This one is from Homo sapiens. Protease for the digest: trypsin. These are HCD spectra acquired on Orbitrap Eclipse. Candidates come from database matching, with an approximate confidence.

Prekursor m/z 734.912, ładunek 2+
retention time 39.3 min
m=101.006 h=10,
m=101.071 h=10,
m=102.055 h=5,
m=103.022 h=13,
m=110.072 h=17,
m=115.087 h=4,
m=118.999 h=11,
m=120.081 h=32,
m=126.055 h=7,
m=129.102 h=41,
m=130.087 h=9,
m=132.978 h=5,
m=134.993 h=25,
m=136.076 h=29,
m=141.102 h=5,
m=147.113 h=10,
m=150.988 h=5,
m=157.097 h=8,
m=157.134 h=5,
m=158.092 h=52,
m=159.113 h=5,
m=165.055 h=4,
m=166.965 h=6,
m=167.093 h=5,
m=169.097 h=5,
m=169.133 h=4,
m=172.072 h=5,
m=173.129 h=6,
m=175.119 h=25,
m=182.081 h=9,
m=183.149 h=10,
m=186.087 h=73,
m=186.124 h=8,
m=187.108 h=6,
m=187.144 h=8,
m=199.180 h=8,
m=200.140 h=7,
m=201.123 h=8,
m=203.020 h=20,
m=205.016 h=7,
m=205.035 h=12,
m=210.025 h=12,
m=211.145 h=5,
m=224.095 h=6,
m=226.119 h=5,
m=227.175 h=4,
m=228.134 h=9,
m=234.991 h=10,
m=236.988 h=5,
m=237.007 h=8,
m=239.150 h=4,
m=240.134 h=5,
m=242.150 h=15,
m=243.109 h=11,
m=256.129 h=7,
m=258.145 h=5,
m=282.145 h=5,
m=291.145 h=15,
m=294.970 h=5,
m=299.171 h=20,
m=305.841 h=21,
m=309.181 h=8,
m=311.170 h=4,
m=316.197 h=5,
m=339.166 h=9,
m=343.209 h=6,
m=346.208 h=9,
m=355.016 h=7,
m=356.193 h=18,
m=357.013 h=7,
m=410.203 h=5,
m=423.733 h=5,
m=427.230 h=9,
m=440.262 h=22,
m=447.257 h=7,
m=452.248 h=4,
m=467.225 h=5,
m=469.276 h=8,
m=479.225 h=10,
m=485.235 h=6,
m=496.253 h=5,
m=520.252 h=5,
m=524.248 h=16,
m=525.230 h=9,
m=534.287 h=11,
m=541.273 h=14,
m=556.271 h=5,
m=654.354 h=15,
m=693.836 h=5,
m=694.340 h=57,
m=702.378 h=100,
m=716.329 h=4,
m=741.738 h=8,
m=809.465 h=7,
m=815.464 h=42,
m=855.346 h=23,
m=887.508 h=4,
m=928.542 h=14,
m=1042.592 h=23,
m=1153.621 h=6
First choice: [Carbamidomethyl]-GALQNIIPASTGAAK
ID confidence: medium, 70%
Ion assignments: y8+ (702.378); b2+ (186.087); a2+ (158.092); y9+ (815.464); y1-H2O+ (129.102); y11+ (1042.592); b3+ (299.171); internal-LQN (356.193); b5-NH3+ (524.248); b6+ (654.354); y10+ (928.542); b5+ (541.273); y6+ (534.287); y1+ (147.113); immonium Q (101.071); y4+ (346.208); b4+ (427.230); y1-NH3+ (130.087); internal-LQNI (469.276); y2-NH3+ (201.123); y5+ (447.257); y2-H2O+ (200.140); internal-PAS (256.129); internal-PASTGA (485.235); y12-NH3+ (1153.621); b4-NH3+ (410.203)